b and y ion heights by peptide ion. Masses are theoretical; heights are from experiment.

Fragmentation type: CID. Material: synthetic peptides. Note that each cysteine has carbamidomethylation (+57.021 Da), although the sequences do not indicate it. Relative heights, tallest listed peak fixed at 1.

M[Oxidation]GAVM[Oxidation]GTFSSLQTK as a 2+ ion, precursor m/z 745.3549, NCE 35
205.064 -- 0.001 = b2+
248.160 -- 0.104 = y2+
276.101 -- 0.205 = b3+
375.170 -- 0.147 = b4+
376.219 -- 0.100 = y3+
456.245 -- 0.002 = y8++
484.756 -- 0.001 = y9++
489.303 -- 0.090 = y4+
522.205 -- 0.174 = b5+
558.274 -- 0.063 = y10++
576.335 -- 0.195 = y5+
579.227 -- 0.025 = b6+
607.808 -- 0.082 = y11++
643.326 -- 0.038 = y12++
663.367 -- 0.375 = y6+
671.837 -- 0.014 = y13++
680.274 -- 0.068 = b7+
810.436 -- 0.392 = y7+
827.343 -- 0.084 = b8+
911.483 -- 0.148 = y8+
914.375 -- 0.051 = b9+
968.505 -- 0.960 = y9+
1001.407 -- 0.024 = b10+
1115.540 -- 1.000 = y10+
1214.609 -- 0.502 = y11+
1242.549 -- 0.111 = b12+
1285.646 -- 0.043 = y12+
1342.667 -- 0.017 = y13+
1343.597 -- 0.051 = b13+

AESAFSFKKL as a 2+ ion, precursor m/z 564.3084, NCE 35
201.087 -- 0.138 = b2+
260.197 -- 0.156 = y2+
288.119 -- 0.097 = b3+
359.156 -- 0.051 = b4+
385.234 -- 0.075 = y6++
388.292 -- 0.065 = y3+
420.753 -- 0.028 = y7++
464.269 -- 1.000 = y8++
498.761 -- 0.112 = b9++
506.225 -- 0.040 = b5+
528.790 -- 0.094 = y9++
535.360 -- 0.095 = y4+
593.257 -- 0.031 = b6+
622.392 -- 0.271 = y5+
740.325 -- 0.058 = b7+
769.461 -- 0.308 = y6+
840.498 -- 0.116 = y7+
868.420 -- 0.069 = b8+
927.530 -- 0.345 = y8+
996.515 -- 0.048 = b9+
1056.572 -- 0.004 = y9+

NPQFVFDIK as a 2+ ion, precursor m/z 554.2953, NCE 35
212.103 -- 0.030 = b2+
260.197 -- 0.430 = y2+
311.184 -- 0.005 = y5++
340.162 -- 0.094 = b3+
375.224 -- 0.125 = y3+
384.718 -- 0.001 = y6++
448.747 -- 0.120 = y7++
487.230 -- 0.079 = b4+
497.274 -- 1.000 = y8++
522.292 -- 0.299 = y4+
586.298 -- 0.084 = b5+
621.361 -- 0.248 = y5+
733.367 -- 0.050 = b6+
768.429 -- 0.390 = y6+
848.394 -- 0.390 = b7+
896.488 -- 0.116 = y7+
961.478 -- 0.061 = b8+
993.540 -- 0.006 = y8+

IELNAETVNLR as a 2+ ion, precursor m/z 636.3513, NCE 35
243.134 -- 0.414 = b2+
288.203 -- 0.099 = y2+
356.218 -- 0.174 = b3+
366.206 -- 0.008 = y6++
402.246 -- 0.442 = y3+
458.746 -- 0.014 = y8++
470.261 -- 0.156 = b4+
501.314 -- 0.288 = y4+
515.288 -- 0.556 = y9++
541.298 -- 0.308 = b5+
579.809 -- 0.109 = y10++
602.362 -- 0.614 = y5+
670.341 -- 0.174 = b6+
731.405 -- 0.954 = y6+
771.388 -- 0.058 = b7+
802.442 -- 0.576 = y7+
870.457 -- 0.185 = b8+
916.485 -- 0.770 = y8+
984.500 -- 0.055 = b9+
1029.569 -- 1.000 = y9+
1097.584 -- 0.089 = b10+
1158.611 -- 0.050 = y10+

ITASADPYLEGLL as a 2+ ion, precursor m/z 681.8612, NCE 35
215.139 -- 0.007 = b2+
245.186 -- 0.037 = y2+
286.176 -- 0.012 = b3+
302.207 -- 0.068 = y3+
373.208 -- 0.023 = b4+
431.250 -- 0.124 = y4+
444.245 -- 0.116 = b5+
544.334 -- 0.130 = y5+
559.272 -- 0.896 = b6+
656.325 -- 0.026 = b7+
707.397 -- 0.039 = y6+
804.450 -- 0.607 = y7+
819.388 -- 0.160 = b8+
919.477 -- 0.319 = y8+
932.472 -- 0.235 = b9+
990.514 -- 0.033 = y9+
1061.515 -- 0.298 = b10+
1077.546 -- 0.066 = y10+
1118.536 -- 1.000 = b11+
1148.583 -- 0.010 = y11+
1231.620 -- 0.206 = b12+
1249.631 -- 0.003 = y12+

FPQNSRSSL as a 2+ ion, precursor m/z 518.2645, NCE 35
219.134 -- 0.010 = y2+
245.128 -- 0.041 = b2+
275.153 -- 0.001 = y5++
306.166 -- 0.006 = y3+
332.175 -- 0.001 = y6++
365.685 -- 0.013 = b6++
373.187 -- 0.022 = b3+
396.204 -- 0.055 = y7++
409.201 -- 0.019 = b7++
444.730 -- 1.000 = y8++
452.717 -- 0.080 = b8++
462.267 -- 0.118 = y4+
487.230 -- 0.026 = b4+
549.299 -- 0.059 = y5+
574.262 -- 0.007 = b5+
663.342 -- 0.177 = y6+
730.363 -- 0.017 = b6+
791.401 -- 0.201 = y7+
817.395 -- 0.008 = b7+
888.453 -- 0.036 = y8+
904.427 -- 0.007 = b8+

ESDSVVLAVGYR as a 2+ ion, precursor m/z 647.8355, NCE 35
217.082 -- 0.018 = b2+
332.109 -- 0.019 = b3+
338.182 -- 0.257 = y2+
389.235 -- 0.013 = y7++
395.204 -- 1.000 = y3+
419.141 -- 0.029 = b4+
438.769 -- 0.009 = y8++
482.285 -- 0.206 = y9++
494.272 -- 0.540 = y4+
518.209 -- 0.214 = b5+
539.798 -- 0.021 = y10++
565.309 -- 0.672 = y5+
583.314 -- 0.022 = y11++
617.278 -- 0.165 = b6+
678.393 -- 0.554 = y6+
730.362 -- 0.184 = b7+
777.462 -- 0.915 = y7+
801.399 -- 0.242 = b8+
876.530 -- 0.090 = y8+
900.467 -- 0.370 = b9+
957.489 -- 0.223 = b10+
963.562 -- 0.046 = y9+
1078.589 -- 0.033 = y10+
1120.552 -- 0.060 = b11+
1165.621 -- 0.005 = y11+

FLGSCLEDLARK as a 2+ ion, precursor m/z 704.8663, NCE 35
261.160 -- 0.082 = b2+
303.214 -- 0.057 = y2+
318.181 -- 0.024 = b3+
366.206 -- 0.001 = y6++
374.251 -- 0.069 = y3+
405.213 -- 0.021 = b4+
422.748 -- 0.013 = y7++
487.335 -- 0.449 = y4+
502.763 -- 0.055 = y8++
546.279 -- 0.130 = y9++
574.790 -- 1.000 = y10++
602.362 -- 0.270 = y5+
631.332 -- 0.348 = y11++
631.814 -- 0.348 = b11++
678.328 -- 0.064 = b6+
731.405 -- 0.288 = y6+
807.371 -- 0.043 = b7+
844.489 -- 0.225 = y7+
922.398 -- 0.236 = b8+
1004.519 -- 0.222 = y8+
1035.482 -- 0.021 = b9+
1091.551 -- 0.080 = y9+
1106.519 -- 0.021 = b10+
1148.573 -- 0.535 = y10+
1261.657 -- 0.012 = y11+
1262.620 -- 0.101 = b11+